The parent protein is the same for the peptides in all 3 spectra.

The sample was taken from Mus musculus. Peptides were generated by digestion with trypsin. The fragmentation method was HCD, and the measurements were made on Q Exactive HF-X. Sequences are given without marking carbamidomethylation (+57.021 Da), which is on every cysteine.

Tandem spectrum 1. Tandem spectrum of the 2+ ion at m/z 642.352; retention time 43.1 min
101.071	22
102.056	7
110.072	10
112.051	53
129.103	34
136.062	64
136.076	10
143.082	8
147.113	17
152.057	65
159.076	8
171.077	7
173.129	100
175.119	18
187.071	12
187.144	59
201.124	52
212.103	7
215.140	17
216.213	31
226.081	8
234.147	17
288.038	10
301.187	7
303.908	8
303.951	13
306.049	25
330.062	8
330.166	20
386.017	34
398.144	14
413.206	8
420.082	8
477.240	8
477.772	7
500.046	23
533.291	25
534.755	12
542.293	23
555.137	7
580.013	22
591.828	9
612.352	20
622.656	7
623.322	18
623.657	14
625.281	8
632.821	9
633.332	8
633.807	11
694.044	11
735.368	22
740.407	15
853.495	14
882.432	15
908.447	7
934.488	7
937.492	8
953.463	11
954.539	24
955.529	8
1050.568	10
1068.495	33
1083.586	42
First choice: TVETLQHQLSK (confidence 99%)
Peak annotations:
m/z 101.071: Imm-Q
m/z 102.056: Imm-E
m/z 110.072: Imm-H
m/z 129.103: y1-H2O+
m/z 147.113: y1+
m/z 173.129: a2+
m/z 201.124: b2+
m/z 234.147: y2+
m/z 330.166: b3+
m/z 413.206: b4-H2O+
m/z 477.772: y8++
m/z 533.291: y9-H2O++
m/z 542.293: y9++
m/z 591.828: y10++
m/z 612.352: y5+
m/z 740.407: y6+
m/z 853.495: y7+
m/z 937.492: b8+
m/z 954.539: y8+
m/z 1050.568: b9+
m/z 1083.586: y9+

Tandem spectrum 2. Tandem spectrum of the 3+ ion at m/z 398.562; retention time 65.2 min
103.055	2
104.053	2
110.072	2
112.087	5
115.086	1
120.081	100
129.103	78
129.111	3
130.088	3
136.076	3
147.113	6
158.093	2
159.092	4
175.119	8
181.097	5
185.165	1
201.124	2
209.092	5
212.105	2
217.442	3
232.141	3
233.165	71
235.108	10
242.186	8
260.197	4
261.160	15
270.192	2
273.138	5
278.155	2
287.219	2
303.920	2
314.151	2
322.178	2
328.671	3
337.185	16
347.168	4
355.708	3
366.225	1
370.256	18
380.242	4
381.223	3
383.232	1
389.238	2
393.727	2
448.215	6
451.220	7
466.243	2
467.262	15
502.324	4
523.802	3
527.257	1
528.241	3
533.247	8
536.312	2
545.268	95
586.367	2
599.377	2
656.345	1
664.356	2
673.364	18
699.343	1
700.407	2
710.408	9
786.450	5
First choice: FIFLKPGSER (confidence 99%)
Peak annotations:
m/z 112.087: Imm-R-NH3
m/z 120.081: Imm-F
m/z 158.093: y1-NH3+
m/z 175.119: y1+
m/z 233.165: a2+
m/z 242.186: LK internal
m/z 261.160: b2+
m/z 273.138: y5++
m/z 328.671: y6-NH3++
m/z 337.185: y6++
m/z 393.727: y7++
m/z 448.215: y4+
m/z 467.262: y8++
m/z 523.802: y9++
m/z 527.257: y5-H2O+
m/z 528.241: y5-NH3+
m/z 545.268: y5+
m/z 673.364: y6+
m/z 786.450: y7+

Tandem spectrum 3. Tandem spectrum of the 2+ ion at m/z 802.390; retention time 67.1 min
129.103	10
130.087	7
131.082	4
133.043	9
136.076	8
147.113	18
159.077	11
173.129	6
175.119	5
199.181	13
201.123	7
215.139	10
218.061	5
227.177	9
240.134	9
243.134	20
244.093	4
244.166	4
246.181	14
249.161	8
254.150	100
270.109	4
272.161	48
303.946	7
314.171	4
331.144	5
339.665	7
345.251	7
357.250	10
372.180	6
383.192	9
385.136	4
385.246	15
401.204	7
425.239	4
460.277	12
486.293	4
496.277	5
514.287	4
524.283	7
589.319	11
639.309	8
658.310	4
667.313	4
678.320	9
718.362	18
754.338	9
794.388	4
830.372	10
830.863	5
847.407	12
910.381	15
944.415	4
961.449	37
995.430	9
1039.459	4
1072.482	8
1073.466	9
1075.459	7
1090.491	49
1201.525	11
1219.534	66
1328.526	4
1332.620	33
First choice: ASILEENEEEDVVK (confidence 99%)
Peak annotations:
m/z 129.103: y1-H2O+
m/z 130.087: y1-NH3+
m/z 131.082: a2+
m/z 147.113: y1+
m/z 159.077: b2+
m/z 173.129: SI-CO internal
m/z 199.181: IL-CO internal
m/z 201.123: SI internal
m/z 215.139: LE-CO internal
m/z 227.177: IL internal
m/z 243.134: LE internal
m/z 244.093: EN internal
m/z 244.166: a3+
m/z 246.181: y2+
m/z 254.150: b3-H2O+
m/z 272.161: b3+
m/z 314.171: DVV internal
m/z 345.251: y3+
m/z 357.250: a4+
m/z 372.180: LEE internal
m/z 385.246: b4+
m/z 460.277: y4+
m/z 486.293: a5+
m/z 496.277: b5-H2O+
m/z 514.287: b5+
m/z 589.319: y5+
m/z 718.362: y6+
m/z 830.372: y7-NH3+
m/z 847.407: y7+
m/z 944.415: y8-NH3+
m/z 961.449: y8+
m/z 1072.482: y9-H2O+
m/z 1073.466: y9-NH3+
m/z 1090.491: y9+
m/z 1201.525: y10-H2O+
m/z 1219.534: y10+
m/z 1332.620: y11+

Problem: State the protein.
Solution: GRIP and coiled-coil domain-containing protein 2 (Gcc2, Q8CHG3).